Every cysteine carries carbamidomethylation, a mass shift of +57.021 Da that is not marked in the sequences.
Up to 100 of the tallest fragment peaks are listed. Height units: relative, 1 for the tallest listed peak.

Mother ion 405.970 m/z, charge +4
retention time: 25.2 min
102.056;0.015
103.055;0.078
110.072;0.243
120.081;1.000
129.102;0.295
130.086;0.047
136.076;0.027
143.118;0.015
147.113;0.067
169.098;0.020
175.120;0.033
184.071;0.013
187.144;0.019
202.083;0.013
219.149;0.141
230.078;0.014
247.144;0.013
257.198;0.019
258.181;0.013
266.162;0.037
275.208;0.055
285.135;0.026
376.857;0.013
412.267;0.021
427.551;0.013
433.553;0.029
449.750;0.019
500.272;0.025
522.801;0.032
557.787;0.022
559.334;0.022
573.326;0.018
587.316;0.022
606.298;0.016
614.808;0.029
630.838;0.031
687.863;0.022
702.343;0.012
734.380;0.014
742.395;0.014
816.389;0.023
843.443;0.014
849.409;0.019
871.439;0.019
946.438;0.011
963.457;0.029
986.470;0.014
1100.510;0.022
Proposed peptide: FVNDTLRSEFHKK
Confidence: 0.99
Bond coverage: 8 of 12
From protein: Spliceosome-associated protein CWC15 homolog (CWC15, Q9P013)
Observed mass: 1619.851 Da
Order not fixed by the main ion series: F1-V2, L6-E9
Assignments:
* 102.056 = imm E
* 110.072 = imm H
* 120.081 = imm F
* 129.102 = y1-H2O
* 130.086 = y1-NH3
* 147.113 = y1
* 202.083 = internal-ND-CO
* 219.149 = a2
* 230.078 = internal-ND
* 247.144 = b2
* 257.198 = y2-H2O
* 258.181 = y2-NH3
* 266.162 = internal-HK
* 275.208 = y2
* 285.135 = internal-FH
* 412.267 = y3
* 522.801 = y8++
* 559.334 = y4
* 573.326 = y9++
* 630.838 = y10++
* 687.863 = y11++

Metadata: The sample was obtained from Homo sapiens. Conditions of this sample: material: peripheral blood mononuclear cells; treatment: inflammatory stimulation; extract: nuclear proteins; method: Q Exactive LC-MS/MS. Proteins were digested with trypsin. Fragmentation was done with HCD.